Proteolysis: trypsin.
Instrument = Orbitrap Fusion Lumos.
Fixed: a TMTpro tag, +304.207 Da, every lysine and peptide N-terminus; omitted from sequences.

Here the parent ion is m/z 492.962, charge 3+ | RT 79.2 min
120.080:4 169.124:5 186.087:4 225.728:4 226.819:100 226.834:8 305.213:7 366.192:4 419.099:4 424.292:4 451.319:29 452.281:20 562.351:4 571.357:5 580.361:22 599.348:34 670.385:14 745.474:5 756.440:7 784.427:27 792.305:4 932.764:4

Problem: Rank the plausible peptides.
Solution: FFANLEK
Confidence: 0.99
Other contenders: none found

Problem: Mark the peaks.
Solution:
immonium F	120.080
internal-AN	186.087
tag ion	305.213
y1+	451.319
b1+	452.281
y2-H2O+	562.351
a2+	571.357
y2+	580.361
b2+	599.348
b3+	670.385
b4+	784.427

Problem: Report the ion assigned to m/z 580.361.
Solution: Ion y2+ is the peak at m/z 580.361: the last 2 residues (EK), charge 1+.

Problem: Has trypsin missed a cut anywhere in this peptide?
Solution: Zero missed sites.

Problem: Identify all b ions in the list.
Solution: b1, b2, b3 and b4.

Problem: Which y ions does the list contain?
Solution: y1 and y2.